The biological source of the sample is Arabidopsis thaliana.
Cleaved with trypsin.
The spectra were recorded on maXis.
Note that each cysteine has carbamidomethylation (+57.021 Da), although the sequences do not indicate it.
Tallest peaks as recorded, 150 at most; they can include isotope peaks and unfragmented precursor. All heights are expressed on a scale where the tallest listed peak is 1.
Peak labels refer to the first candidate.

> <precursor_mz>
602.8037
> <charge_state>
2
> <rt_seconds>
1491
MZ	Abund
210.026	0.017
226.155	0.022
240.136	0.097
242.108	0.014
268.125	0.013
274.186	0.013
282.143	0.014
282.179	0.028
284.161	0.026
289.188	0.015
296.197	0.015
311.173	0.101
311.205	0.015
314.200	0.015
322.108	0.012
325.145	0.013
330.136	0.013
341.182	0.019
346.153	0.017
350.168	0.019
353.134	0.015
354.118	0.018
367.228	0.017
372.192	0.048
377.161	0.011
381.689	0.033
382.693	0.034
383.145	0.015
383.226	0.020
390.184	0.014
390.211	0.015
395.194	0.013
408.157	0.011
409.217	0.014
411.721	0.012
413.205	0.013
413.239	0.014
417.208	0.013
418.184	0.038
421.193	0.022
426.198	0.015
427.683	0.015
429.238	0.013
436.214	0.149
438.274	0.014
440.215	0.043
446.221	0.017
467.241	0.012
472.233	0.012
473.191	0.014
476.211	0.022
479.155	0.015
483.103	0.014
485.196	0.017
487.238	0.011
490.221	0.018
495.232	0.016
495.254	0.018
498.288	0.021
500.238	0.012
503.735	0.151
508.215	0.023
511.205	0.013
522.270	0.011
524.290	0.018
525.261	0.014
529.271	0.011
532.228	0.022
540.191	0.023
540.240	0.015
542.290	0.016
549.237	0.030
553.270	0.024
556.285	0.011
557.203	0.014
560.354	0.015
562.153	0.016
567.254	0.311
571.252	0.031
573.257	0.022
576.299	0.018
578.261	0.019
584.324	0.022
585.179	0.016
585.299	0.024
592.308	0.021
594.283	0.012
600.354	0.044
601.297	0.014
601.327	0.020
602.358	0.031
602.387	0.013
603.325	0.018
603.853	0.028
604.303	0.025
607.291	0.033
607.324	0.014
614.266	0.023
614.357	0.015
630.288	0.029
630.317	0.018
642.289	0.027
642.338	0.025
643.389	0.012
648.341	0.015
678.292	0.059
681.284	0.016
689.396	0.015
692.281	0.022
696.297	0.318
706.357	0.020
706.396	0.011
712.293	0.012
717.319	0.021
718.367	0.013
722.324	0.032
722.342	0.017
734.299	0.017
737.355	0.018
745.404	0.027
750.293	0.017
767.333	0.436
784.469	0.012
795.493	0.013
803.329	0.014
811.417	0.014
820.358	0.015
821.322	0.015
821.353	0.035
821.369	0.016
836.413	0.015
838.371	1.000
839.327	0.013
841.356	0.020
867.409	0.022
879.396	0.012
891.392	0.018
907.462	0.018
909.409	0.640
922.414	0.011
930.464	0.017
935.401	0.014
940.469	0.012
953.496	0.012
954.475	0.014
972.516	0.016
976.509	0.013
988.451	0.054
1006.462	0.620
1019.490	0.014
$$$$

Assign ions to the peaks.
* 436.21 = y4
* 567.25 = y5
* 696.30 = y6
* 767.33 = y7
* 838.37 = y8
* 909.41 = y9
* 1006.46 = y10
* 503.74 = y10++
* 553.27 = y11++
* 296.20 = b3
* 438.27 = b5
* 678.29 = y6-H2O
* 820.36 = y8-H2O
* 891.39 = y9-H2O
* 988.45 = y10-H2O
* 594.28 = parent-NH3++
* 240.14 = int. PAA
* 311.17 = int. PAAA
* 440.22 = int. PAAAE
* 571.25 = int. PAAAEM
* 821.37 = y8-H2O 13C

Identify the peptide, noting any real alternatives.
VVPAAAEMSSSR
Probability correct: 0.99

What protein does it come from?
Tetratricopeptide SHNi-TPR domain-containing protein (At4g37210, A0A654FW96), residues 407 to 418; number of other genes with the same peptide: 2.

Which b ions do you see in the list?
b3 and b5.

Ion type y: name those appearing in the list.
y4, y5, y6, y7, y8, y9, y10 and y11.

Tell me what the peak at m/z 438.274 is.
The ion observed at m/z 438.274 is b5. It represents the first 5 residues (VVPAA), charge 1+.